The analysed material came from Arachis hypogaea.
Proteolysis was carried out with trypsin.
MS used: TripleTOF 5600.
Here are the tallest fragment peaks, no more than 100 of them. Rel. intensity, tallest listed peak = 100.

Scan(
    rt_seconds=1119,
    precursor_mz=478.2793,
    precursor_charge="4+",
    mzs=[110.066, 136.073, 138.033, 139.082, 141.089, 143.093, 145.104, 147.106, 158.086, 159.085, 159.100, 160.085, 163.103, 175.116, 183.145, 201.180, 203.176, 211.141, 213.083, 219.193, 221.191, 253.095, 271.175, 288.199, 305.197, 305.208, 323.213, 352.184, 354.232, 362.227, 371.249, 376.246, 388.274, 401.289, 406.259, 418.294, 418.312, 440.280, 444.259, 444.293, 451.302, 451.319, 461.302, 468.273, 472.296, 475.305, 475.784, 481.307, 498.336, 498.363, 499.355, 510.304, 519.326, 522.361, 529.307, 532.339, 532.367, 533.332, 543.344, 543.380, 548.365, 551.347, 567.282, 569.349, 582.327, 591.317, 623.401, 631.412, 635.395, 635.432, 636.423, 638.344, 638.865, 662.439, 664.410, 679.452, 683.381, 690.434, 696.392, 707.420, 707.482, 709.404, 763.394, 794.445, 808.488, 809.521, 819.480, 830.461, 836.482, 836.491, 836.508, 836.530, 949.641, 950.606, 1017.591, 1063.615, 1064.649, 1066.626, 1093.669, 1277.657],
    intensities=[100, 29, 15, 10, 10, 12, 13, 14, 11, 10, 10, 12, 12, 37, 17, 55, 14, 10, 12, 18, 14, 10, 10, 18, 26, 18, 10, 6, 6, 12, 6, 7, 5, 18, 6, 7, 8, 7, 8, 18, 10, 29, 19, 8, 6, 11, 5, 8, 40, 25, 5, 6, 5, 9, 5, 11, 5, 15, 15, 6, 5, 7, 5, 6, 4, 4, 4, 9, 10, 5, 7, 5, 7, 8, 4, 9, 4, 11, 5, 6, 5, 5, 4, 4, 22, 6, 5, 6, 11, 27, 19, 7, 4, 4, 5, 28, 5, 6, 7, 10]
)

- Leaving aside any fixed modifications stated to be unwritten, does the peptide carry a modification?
  Yes. Mods: an iTRAQ 8-plex tag on the N-terminus.

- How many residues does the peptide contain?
  The peptide has 13 residues.

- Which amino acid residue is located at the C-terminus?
  Arginine, written R.

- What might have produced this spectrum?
  - [iTRAQ8plex]-RVFEINPDHPIIR | confident

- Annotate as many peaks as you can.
  y1 175.12; y2 288.20; y3 401.29; y4 498.34; y5 635.40; b1 461.30; b3++ 354.23; b4 836.49; b6 1063.62; b8++ 638.34; y2-NH3 271.18; y4-NH3 481.31; y7-NH3 830.46; b2-NH3 543.34; b3-NH3 690.43; b4-NH3 819.48; a3 679.45; a4 808.49; whole tag 305.21

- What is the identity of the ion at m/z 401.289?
  mz=401.289; ion=y3; description=the last 3 residues (IIR), charge 1+

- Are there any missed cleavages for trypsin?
  1 altogether: after R1.

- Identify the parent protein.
  Uncharacterized protein (Ahy_B07g088881, A0A444YFP3), residues 687 to 699 (shared; other genes: 3).